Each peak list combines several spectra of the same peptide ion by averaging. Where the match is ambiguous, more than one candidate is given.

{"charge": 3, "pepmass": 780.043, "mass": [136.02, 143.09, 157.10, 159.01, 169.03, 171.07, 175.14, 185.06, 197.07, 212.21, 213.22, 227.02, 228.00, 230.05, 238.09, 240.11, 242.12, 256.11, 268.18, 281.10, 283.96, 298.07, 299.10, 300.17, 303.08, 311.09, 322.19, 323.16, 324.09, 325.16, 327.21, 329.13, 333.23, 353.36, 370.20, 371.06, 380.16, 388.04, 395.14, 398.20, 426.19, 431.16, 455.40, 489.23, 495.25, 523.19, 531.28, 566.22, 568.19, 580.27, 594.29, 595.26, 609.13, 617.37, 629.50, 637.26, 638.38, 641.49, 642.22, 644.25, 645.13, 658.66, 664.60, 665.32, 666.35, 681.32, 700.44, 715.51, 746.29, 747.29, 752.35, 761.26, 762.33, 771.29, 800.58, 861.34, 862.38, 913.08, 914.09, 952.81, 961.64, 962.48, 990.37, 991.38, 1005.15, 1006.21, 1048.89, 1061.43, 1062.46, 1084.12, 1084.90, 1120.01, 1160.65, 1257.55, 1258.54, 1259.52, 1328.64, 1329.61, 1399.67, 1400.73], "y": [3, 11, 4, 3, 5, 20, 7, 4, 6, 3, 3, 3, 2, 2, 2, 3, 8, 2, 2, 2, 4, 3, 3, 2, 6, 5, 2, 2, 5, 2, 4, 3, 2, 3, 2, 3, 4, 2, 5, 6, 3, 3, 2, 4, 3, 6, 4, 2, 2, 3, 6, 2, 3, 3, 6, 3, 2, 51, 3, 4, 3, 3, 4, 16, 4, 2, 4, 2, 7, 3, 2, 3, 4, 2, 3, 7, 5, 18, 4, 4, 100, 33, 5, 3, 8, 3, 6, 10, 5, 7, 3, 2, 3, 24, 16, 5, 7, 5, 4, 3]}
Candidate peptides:
- VAASSPPEAQ(deam)AAPVAEDEQGEKR (0.99)
Modified residues: deamidation on Q10
Theoretical neutral mass: 2337.1084 Da
Share of listed intensity explained: 58%
Bonds covered: 15 of 22
Order not shown by the fragments: V1-A2, P7-Q10, P13-V14, E16-D17, G20-E21
Matched peaks: 143.09 a_2 | 157.10 y_1-H2O | 171.07 b_2 | 175.14 y_1 | 242.12 b_3 | 303.08 y_2 | 311.09 b_4-H2O | 329.13 b_4 | 398.20 b_5-H2O | 489.23 y_4 | 495.25 b_6-H2O | 617.37 y_5 | 641.49 y_18+++ | 665.32 y_12++ | 700.44 y_13++ | 746.29 y_6 | 747.29 y_6 M+1 | 913.08 y_17++ | 961.64 y_18++ | 990.37 y_8 | 991.38 y_8 M+1 | 1005.15 y_19++ | 1061.43 y_9 | 1062.46 y_9 M+1 | 1257.55 y_11 | 1258.54 y_11 M+1 | 1328.64 y_12 | 1329.61 y_12 M+1 | 1399.67 y_13 | 1400.73 y_13 M+1

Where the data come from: The biological material was derived from Zea mays. Ions fragmented via HCD. The fragment scans are low resolution (about ±0.5 m/z).